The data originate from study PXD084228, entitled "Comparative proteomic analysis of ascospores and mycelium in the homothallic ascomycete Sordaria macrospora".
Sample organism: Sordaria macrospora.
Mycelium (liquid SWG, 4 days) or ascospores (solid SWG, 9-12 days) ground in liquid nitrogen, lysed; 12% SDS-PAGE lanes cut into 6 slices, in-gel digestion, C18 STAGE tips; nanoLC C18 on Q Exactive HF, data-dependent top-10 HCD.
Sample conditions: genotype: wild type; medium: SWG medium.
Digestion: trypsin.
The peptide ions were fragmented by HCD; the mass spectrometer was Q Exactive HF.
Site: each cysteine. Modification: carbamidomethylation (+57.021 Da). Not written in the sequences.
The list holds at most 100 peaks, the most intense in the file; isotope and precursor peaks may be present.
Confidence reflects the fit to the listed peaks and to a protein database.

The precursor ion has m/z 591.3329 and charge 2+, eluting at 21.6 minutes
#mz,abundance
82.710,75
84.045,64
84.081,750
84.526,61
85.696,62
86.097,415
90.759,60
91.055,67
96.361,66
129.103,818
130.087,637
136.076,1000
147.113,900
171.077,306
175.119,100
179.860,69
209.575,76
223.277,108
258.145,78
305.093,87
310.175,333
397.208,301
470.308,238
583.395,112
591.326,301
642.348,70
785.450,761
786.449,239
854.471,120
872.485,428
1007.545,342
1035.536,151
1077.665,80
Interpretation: RVTLLSDSYK, very strong
Monoisotopic mass: 1180.6452 Da; Intensity explained: 85%; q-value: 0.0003; From protein: 26S proteasome regulatory subunit 8 homolog (SMACR_04125, A0A8S8ZHT0); Protein's organism: Sordaria macrospora; Precursor neutral mass: 1180.651 Da; Order not fixed by the main ion series: R1-L4, S6-D7
Matched peaks: 136.076 (immonium Y), 147.113 (y1), 129.103 (y1-H2O), 785.450 (b7), 84.081 (immonium K-NH3), 130.087 (y1-NH3), 872.485 (b8), 86.097 (immonium L/I), 1007.545 (y9-H2O), 310.175 (y2), 397.208 (y3), 591.326 (precursor++), 786.449 (b7 iso1), 470.308 (b4), 1035.536 (b9), 854.471 (b8-H2O), 583.395 (b5)